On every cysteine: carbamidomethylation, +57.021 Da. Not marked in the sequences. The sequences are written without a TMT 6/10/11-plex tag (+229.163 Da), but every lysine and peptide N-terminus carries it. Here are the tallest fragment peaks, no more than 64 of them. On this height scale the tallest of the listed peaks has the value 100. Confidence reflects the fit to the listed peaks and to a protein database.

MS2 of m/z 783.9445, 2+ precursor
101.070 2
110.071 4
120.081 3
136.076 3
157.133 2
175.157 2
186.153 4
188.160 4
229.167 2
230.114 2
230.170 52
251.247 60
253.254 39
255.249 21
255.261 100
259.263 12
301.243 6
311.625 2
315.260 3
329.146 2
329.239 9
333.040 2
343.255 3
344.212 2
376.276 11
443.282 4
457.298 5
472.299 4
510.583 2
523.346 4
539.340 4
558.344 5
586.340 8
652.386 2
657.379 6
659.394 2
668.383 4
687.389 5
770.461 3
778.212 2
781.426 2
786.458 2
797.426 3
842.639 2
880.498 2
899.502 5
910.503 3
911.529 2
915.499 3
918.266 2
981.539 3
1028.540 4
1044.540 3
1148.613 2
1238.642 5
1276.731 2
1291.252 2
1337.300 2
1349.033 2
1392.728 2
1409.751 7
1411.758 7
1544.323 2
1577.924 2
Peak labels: {"101.070": "imm Q", "136.076": "imm Y", "230.170": "whole tag", "301.243": "a1", "329.239": "b1", "376.276": "y1", "457.298": "b2", "539.340": "y2", "558.344": "a3", "586.340": "b3", "657.379": "b4", "668.383": "y3", "770.461": "b5", "797.426": "y4", "899.502": "b6", "910.503": "y5", "981.539": "y6", "1028.540": "b7", "1238.642": "y8"}
Proposed peptides:
1) VQEALEEYK: confident, 99%
Mods: only the fixed ones
Bonds covered: 8 of 8
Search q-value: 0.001
Protein's organism: Mytilus galloprovincialis
Measured neutral mass: 1565.874 Da

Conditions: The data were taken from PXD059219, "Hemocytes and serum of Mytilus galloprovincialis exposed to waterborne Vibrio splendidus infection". The sample was prepared from Mytilus galloprovincialis. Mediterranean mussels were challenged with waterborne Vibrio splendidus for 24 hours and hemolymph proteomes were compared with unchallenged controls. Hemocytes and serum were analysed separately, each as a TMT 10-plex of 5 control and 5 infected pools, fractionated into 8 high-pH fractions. Sample conditions: run type: fraction series; material: hemocytes; tmt mix: 5 control and 5 Vibrio splendidus infected pools; fraction: high pH fraction 4. The peptides result from digestion with trypsin. Acquired on LTQ Orbitrap Elite.